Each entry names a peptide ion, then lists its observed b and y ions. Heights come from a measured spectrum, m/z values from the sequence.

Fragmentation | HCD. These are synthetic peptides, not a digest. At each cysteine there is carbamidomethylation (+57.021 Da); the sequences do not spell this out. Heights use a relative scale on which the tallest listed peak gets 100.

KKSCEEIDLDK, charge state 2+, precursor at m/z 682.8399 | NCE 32
147.113  46 = y1
257.197  28 = b2
262.140  54 = y2
344.229  3 = b3
375.224  48 = y3
438.218  4 = b7++
490.251  29 = y4
495.732  12 = b8++
504.260  4 = b4
552.274  5 = b9++
603.335  14 = y5
609.787  17 = b10++
618.792  65 = y10++
633.302  7 = b5
732.377  12 = y6
762.345  9 = b6
861.420  8 = y7
990.456  40 = b8
1021.451  17 = y8
1103.540  22 = b9
1108.483  100 = y9
1218.567  32 = b10
1236.578  27 = y10

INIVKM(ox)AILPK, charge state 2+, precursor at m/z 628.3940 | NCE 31
147.113  11 = y1
228.134  56 = b2
244.166  100 = y2
341.218  27 = b3
357.250  17 = y3
393.731  3 = b7++
408.754  3 = y7++
440.287  8 = b4
450.273  1 = b8++
458.288  4 = y8++
470.334  2 = y4
514.830  12 = y9++
541.371  4 = y5
555.341  1 = b10++
568.382  1 = b5
571.852  23 = y10++
688.406  9 = y6
715.417  4 = b6
786.454  12 = b7
816.501  19 = y7
899.538  19 = b8
915.570  21 = y8
1012.622  23 = b9
1028.654  10 = y9
1142.697  2 = y10

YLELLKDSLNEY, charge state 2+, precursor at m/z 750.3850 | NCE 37
182.081  49 = y1
277.155  100 = b2
311.124  4 = y2
406.197  72 = b3
425.167  4 = y3
519.281  28 = b4
625.283  2 = y5
632.365  6 = b5
868.405  17 = y7
875.487  6 = b7
962.519  9 = b8
981.489  7 = y8
1075.603  3 = b9
1094.573  3 = y9
1223.615  4 = y10

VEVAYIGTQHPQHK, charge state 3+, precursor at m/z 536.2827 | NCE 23
147.113  2 = y1
229.118  61 = b2
323.675  1 = y5++
328.187  11 = b3
399.224  4 = b4
438.228  1 = y7++
466.738  7 = y8++
509.283  6 = y4
523.281  13 = y9++
562.287  2 = b5
604.812  24 = y10++
640.331  47 = y11++
646.342  2 = y5
689.865  100 = y12++
754.386  18 = y13++
932.470  3 = y8

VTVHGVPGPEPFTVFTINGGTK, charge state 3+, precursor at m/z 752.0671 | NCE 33
147.113  4 = y1
201.123  7 = b2
248.160  3 = y2
305.182  3 = y3
345.693  1 = y7++
345.700  1 = b7++
362.203  15 = y4
374.211  3 = b8++
419.227  2 = y8++
422.737  6 = b9++
437.251  9 = b4
476.246  32 = y5
487.259  6 = b10++
494.272  30 = b5
535.785  8 = b11++
589.330  25 = y6
593.341  100 = b6
609.319  2 = b12++
641.346  11 = y12++
659.843  4 = b13++
690.378  46 = y7
747.415  42 = b8
754.393  1 = y14++
837.446  84 = y8
844.468  1 = b9
936.515  27 = y9
973.510  64 = b10
975.510  4 = b19++
1037.563  32 = y10
1184.631  9 = y11
1217.631  4 = b12
1281.684  16 = y12
1318.679  2 = b13
1410.726  1 = y13
1417.747  1 = b14
1564.801  1 = y15
1564.816  1 = b15

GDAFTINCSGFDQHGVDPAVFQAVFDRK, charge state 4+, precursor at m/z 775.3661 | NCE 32
147.113  14 = y1
173.056  21 = b2
222.131  7 = y5+++
244.093  100 = b3
303.214  51 = y2
332.692  6 = y5++
368.211  6 = y6++
391.161  13 = b4
418.241  14 = y3
432.240  13 = y7++
492.209  25 = b5
505.775  32 = y8++
555.309  11 = y9++
565.309  61 = y4
605.293  8 = b6
639.354  68 = y11++
664.378  65 = y5
696.867  17 = y12++
735.415  99 = y6
740.699  10 = y20+++
774.912  20 = y14++
794.043  20 = y21+++
832.057  30 = y22+++
843.442  20 = y15++
863.473  57 = y7
869.752  8 = y23+++
903.434  12 = y24+++
907.471  12 = y16++
1010.542  86 = y8
1038.519  10 = y18++
1067.029  12 = y19++
1109.610  16 = y9
1190.561  15 = y21++
1247.582  16 = y22++
1277.700  54 = y11
1392.727  14 = y12

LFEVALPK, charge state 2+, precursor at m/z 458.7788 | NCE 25
147.113  3 = y1
244.166  30 = y2
261.160  34 = b2
357.250  5 = y3
390.202  7 = b3
402.237  7 = y7++
428.287  9 = y4
489.271  2 = b4
527.355  18 = y5
560.308  4 = b5
656.398  100 = y6
673.392  1 = b6
803.466  39 = y7

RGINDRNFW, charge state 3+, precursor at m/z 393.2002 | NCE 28
205.097  24 = y1
214.130  4 = b2
327.214  9 = b3
352.166  4 = y2
356.696  21 = b6++
413.718  100 = b7++
441.257  4 = b4
487.252  62 = b8++
556.284  10 = b5
622.310  2 = y4
737.337  4 = y5

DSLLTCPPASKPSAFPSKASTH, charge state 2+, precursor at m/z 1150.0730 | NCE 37
156.077  97 = y1
203.066  25 = b2
257.124  31 = y2
316.150  100 = b3
344.156  39 = y3
415.194  33 = y4
429.234  41 = b4
530.282  25 = b5
543.289  17 = y5
630.321  10 = y6
690.313  5 = b6
727.373  91 = y7
756.894  9 = y15++
805.420  48 = y16++
874.442  23 = y8
945.479  8 = y9
992.501  7 = y19++
1032.511  7 = y10
1129.564  73 = y11
1257.659  8 = y12
1344.691  6 = y13
1415.728  5 = y14
1512.781  5 = y15
1609.833  5 = y16

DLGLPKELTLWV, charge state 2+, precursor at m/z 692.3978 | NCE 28
118.086  21 = y1
229.118  32 = b2
286.140  84 = b3
304.166  76 = y2
399.224  20 = b4
540.819  7 = b10++
549.832  28 = y9++
633.858  38 = b11++
866.498  9 = b8
967.546  27 = b9
985.572  55 = y8
1080.630  100 = b10

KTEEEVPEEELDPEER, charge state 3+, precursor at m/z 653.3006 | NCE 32
175.119  6 = y1
230.150  1 = b2
265.632  16 = y4++
304.162  12 = y2
323.146  2 = y5++
358.677  1 = b6++
359.193  1 = b3
379.688  1 = y6++
407.203  1 = b7++
433.204  3 = y3
471.724  1 = b8++
488.235  2 = b4
530.257  100 = y4
536.246  1 = b9++
600.767  1 = b10++
617.278  9 = b5
621.778  11 = y10++
645.284  29 = y5
671.312  1 = y11++
716.346  50 = b6
758.368  18 = y6
800.355  1 = y13++
813.399  1 = b7
887.411  11 = y7
942.441  10 = b8
1016.453  10 = y8
1071.484  8 = b9
1145.496  4 = y9
1200.527  11 = b10
1242.548  2 = y10
1313.611  1 = b11
1428.638  1 = b12

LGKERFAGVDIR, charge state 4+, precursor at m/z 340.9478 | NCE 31
144.605  1 = y2++
171.113  7 = b2
175.119  52 = y1
202.119  4 = y3++
288.203  100 = y2
292.679  3 = b5++
366.214  2 = b6++
401.732  5 = b7++
403.230  64 = y3
428.250  1 = b4
430.243  28 = b8++
479.777  1 = b9++
502.298  1 = y4
584.352  2 = b5
802.457  1 = b7
859.478  8 = b8

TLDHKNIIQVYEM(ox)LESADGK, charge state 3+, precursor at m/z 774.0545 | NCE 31
147.113  100 = y1
204.134  88 = y2
215.139  73 = b2
319.161  35 = y3
390.198  16 = y4
411.727  25 = b7++
468.269  16 = b8++
477.230  88 = y5
532.298  56 = b9++
581.833  29 = b10++
595.320  27 = b5
606.273  68 = y6
663.364  17 = b11++
709.363  24 = b6
719.357  97 = y7
727.886  18 = b12++
822.447  49 = b7
866.392  65 = y8
922.467  26 = b15++
935.531  39 = b8
995.435  63 = y9
1063.589  27 = b9
1158.498  81 = y10
1162.658  26 = b10
1257.567  52 = y11
1385.625  19 = y12